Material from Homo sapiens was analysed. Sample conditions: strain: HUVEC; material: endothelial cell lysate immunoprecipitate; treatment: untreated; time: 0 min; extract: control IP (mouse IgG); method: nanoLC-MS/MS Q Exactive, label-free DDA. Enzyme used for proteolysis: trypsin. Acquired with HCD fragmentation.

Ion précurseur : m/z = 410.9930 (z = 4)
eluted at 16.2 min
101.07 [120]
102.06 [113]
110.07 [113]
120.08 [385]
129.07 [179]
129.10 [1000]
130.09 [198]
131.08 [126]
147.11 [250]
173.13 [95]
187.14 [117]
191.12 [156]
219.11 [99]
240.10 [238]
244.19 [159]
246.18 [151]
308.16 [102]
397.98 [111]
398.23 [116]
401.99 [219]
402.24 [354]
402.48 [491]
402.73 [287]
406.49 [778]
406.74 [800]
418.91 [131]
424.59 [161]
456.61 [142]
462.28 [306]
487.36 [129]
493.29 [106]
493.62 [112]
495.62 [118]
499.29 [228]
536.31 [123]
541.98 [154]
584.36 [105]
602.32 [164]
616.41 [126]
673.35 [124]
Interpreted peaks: y1 +K at 147.11, y2 +V at 246.18, y4 +LK at 487.36, y4^2 at 244.19, y5 +E at 616.41, y10^3 at 424.59, y11^3 +L at 462.28, y1-H2O at 129.10, y1-NH3 at 130.09, b2-NH3 at 240.10, a1 at 101.07, prec-H2O^4 at 406.49, prec-NH3^4 at 406.74, immonium E at 102.06
Potential peptides:
1. QQLERQNKELKVK (secure)
Formula: C70H125N23O22; Calculated monoisotopic mass: 1639.9370 Da; Explained intensity: 50%; Protein match: Myosin-9 (MYH9, P35579); Neutral mass: 1639.943 Da; Residues the ladder does not order: E4-K8, L10-K11